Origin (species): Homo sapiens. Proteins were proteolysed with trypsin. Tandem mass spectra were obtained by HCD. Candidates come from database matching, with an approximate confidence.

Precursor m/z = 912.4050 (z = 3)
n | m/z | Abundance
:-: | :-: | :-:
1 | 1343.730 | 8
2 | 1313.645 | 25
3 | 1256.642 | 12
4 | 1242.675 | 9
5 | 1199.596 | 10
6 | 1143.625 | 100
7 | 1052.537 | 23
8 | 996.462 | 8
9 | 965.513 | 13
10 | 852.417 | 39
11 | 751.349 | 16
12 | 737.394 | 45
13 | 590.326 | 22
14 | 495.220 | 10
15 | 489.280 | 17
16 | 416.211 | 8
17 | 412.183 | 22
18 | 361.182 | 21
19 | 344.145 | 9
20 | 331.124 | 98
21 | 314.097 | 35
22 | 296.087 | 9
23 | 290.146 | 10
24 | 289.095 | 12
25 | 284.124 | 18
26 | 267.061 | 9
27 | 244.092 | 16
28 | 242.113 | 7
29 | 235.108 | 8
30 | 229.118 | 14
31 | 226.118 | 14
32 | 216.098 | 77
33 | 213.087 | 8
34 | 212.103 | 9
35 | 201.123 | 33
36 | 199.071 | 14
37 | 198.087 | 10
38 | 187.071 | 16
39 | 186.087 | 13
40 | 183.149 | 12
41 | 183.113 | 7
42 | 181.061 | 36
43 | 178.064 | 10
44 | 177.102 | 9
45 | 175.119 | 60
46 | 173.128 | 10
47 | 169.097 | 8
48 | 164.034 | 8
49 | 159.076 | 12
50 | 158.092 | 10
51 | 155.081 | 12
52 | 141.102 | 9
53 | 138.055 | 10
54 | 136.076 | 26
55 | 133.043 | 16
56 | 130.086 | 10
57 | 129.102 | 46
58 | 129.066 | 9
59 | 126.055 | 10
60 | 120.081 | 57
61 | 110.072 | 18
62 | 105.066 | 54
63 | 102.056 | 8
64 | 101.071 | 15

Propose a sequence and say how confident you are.
* SQDIDADGQGFC(cam)QGGFSIDFTKADR [high, 99%]

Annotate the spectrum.
ion	m/z
y(1)	175.119
y(2)	290.146
y(3)	361.182
y(4)	489.280
y(5)	590.326
y(6)	737.394
y(7)	852.417
y(8)	965.513
y(9)	1052.537
y(10)	1199.596
y(11)	1256.642
y(12)	1313.645
b(2)	216.098
b(3)	331.124
y(1)-NH3	158.092
b(2)-H2O	198.087
b(2)-NH3	199.071
b(3)-NH3	314.097
int(DA-CO)	159.076
int(SI-CO)	173.128
int(SI-H2O)	183.113
int(GQ)	186.087
int(DA)	187.071
int(SI)	201.123
int(DI)	229.118
int(FS)	235.108
int(QD)	244.092
int(C(cam)Q)	289.095
int(DID)	344.145
int(TKAD)	416.211
imm. Q	101.071
imm. F	120.081
imm. C(cam)	133.043

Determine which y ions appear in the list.
y1, y2, y3, y4, y5, y6, y7, y8, y9, y10, y11 and y12.

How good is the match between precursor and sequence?
Taking 912.4049 as the calculated m/z, the error equals +0.1 ppm.